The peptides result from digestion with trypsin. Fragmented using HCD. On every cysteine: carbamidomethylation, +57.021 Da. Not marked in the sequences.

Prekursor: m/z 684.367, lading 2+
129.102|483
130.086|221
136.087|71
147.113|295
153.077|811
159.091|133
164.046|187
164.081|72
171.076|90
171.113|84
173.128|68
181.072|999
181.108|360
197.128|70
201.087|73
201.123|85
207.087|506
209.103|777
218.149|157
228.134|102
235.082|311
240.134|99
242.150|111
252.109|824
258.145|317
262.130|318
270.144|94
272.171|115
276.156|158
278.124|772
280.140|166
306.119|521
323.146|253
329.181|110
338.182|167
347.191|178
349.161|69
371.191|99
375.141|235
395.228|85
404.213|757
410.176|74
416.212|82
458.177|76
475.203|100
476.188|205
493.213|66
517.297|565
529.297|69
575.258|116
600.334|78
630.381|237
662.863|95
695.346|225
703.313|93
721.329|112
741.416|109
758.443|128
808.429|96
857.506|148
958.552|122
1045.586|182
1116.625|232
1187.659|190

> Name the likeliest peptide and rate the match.
[+43.0058]-HAASTVQILGAEK, secure, 99%

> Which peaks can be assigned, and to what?
mz,ion
129.102,y1-H2O+
130.086,y1-NH3+
147.113,y1+
153.077,a1+
171.113,int(LG)
173.128,int(TV-CO)
181.072,b1+
201.087,int(AE)
201.123,int(TV)
228.134,int(VQ)
242.150,int(QI)
252.109,b2+
258.145,y2-H2O+
276.156,y2+
323.146,b3+
329.181,y3-H2O+
347.191,y3+
371.191,int(LGAE)
404.213,y4+
410.176,b4+
416.212,int(STVQ)
493.213,b5-H2O+
517.297,y5+
630.381,y6+
721.329,b7-NH3+
741.416,y7-NH3+
758.443,y7+
857.506,y8+
958.552,y9+
1045.586,y10+
1116.625,y11+
1187.659,y12+

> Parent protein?
Nucleolar protein 58 (NOP58, Q9Y2X3), residues 311 to 323.

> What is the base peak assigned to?
Peak m/z 181.072 -> b1+: the first residue (H), charge 1+.

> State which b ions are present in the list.
b1, b2, b3 and b4.

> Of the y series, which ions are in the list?
y1, y2, y3, y4, y5, y6, y7, y8, y9, y10, y11 and y12.